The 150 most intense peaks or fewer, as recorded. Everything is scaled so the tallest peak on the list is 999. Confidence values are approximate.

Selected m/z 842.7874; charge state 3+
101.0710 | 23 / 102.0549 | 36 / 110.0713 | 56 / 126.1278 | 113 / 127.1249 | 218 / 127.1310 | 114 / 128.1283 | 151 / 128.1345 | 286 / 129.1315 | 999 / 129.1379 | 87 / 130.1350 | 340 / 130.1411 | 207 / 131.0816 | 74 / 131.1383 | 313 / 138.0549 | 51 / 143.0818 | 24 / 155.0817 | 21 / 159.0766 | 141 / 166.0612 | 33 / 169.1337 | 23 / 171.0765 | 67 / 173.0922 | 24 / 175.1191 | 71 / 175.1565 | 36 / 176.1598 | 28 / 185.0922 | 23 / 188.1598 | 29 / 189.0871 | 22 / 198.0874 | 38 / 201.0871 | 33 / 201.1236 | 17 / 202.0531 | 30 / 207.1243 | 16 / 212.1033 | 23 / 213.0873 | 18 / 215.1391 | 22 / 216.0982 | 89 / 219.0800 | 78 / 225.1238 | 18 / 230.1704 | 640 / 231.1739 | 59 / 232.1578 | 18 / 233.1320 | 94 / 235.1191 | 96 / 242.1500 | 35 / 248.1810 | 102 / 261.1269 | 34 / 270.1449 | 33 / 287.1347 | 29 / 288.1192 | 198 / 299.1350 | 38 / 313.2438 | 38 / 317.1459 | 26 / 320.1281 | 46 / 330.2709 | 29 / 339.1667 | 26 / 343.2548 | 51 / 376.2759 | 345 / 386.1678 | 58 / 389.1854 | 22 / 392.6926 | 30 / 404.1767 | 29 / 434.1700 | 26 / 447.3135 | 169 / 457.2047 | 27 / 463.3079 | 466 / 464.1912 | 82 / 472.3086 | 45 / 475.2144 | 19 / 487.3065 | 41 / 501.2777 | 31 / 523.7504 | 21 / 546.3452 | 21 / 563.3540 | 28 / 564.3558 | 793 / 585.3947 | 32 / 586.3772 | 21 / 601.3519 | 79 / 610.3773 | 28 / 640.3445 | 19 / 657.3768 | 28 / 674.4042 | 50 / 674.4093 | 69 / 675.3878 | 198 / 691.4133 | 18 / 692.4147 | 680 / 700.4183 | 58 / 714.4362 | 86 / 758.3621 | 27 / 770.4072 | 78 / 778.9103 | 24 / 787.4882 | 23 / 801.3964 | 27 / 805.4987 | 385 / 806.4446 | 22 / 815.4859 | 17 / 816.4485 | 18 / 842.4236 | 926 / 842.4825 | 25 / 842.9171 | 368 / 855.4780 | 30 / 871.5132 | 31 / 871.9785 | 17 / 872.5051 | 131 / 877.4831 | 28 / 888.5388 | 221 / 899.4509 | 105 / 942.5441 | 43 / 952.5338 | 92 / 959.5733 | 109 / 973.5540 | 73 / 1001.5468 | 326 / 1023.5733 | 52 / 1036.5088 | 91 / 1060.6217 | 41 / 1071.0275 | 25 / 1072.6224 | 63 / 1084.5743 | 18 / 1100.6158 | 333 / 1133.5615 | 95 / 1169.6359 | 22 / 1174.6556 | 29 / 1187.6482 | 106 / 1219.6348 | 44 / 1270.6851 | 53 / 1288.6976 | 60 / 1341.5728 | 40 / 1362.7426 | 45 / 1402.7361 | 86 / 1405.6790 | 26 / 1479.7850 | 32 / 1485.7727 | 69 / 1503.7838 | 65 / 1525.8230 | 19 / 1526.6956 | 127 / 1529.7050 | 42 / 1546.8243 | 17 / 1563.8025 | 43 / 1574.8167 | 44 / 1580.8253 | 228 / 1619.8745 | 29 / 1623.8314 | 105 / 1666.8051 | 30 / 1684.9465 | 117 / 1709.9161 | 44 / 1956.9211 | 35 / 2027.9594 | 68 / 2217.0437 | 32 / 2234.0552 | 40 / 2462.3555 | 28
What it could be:
* SAELNK(+229.16)EVSTNTAM(+15.99)IQTSK(+229.16) [99%]
Elemental formula: C100[13C]8H186N26[15N]2O38S; Monoisotopic mass: 2525.3413 Da; Precursor mass error: -0.4 ppm; Explained intensity: 68%; Bonds covered: 15 of 18; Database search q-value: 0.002; Protein match: Keratin, type I cytoskeletal 13 (KRT13, P13646); Precursor neutral mass: 2525.340 Da; Residues whose order the peaks leave open: S1-A2, L4-K6
Identified fragments: 129.1315 reporter, 564.3558 y3, 692.4147 y4, 230.1704 tag ion, 463.3079 y2, 805.4987 y5, 376.2759 y1, 130.1350 reporter, 1100.6158 b8, 1001.5468 b7, 131.1383 reporter, 128.1345 reporter, 888.5388 y6-CH4SO, 127.1249 reporter, 130.1411 reporter, 288.1192 b3, 675.3878 y4-NH3, 128.1283 reporter, 159.0766 b2, 872.5051 b6, 127.1310 reporter, 126.1278 reporter, 959.5733 y7-CH4SO, 1187.6482 b9, 233.1320 internal-M(+15.99)I-CO, 952.5338 y6, 216.0982 internal-TN, 129.1379 reporter, 714.4362 internal-ELNK(+229.16), 1402.7361 b11, 601.3519 internal-NK(+229.16)E, 219.0800 internal-AM(+15.99), 973.5540 a7, 1485.7727 b12-H2O, 171.0765 internal-ST-H2O, 1503.7838 b12, 1072.6224 a8, 1288.6976 b10, 231.1739 tag ion isotope, 700.4183 internal-NK(+229.16)EV, 1270.6851 b10-H2O, 1023.5733 y7, 674.4042 y4-H2O, 320.1281 internal-TAM(+15.99), 1362.7426 y11-CH4SO, 472.3086 internal-NK(+229.16), 1574.8167 b13, 487.3065 internal-K(+229.16)E, 1060.6217 y8-CH4SO, 198.0874 internal-TN-H2O, 299.1350 internal-TNT-H2O, 102.0549 E immonium, 242.1500 internal-IQ, 261.1269 internal-M(+15.99)I, 201.0871 internal-AE, 585.3947 internal-LNK(+229.16), 501.2777 b7^2, 855.4780 b6-NH3, 287.1347 internal-NTA, 404.1767 internal-STNT, 434.1700 internal-NTAM(+15.99), 317.1459 internal-TNT, 778.9103 b13-H2O^2, 173.0922 internal-TA, 101.0710 Q immonium, 787.4882 y5-H2O, 389.1854 internal-M(+15.99)IQ, 189.0871 internal-ST, 1169.6359 b9-H2O, 546.3452 y3-H2O, 155.0817 internal-TA-H2O, 586.3772 internal-K(+229.16)EV, 1525.8230 y12, 232.1578 y2^2, 1546.8243 a13

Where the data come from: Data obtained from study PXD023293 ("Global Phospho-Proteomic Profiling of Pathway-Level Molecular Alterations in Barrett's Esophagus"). The sample was prepared from Homo sapiens. Conditions of this sample: material: esophageal biopsy; multiplexed: Barrett's esophagus, paired adjacent normal and non-Barrett's control biopsies. The peptides come from proteins digested with trypsin. Instrument for these spectra: Q Exactive HF-X. Peaks come from MaxQuant's processed lists, in which most multiply charged fragments are given as 1+.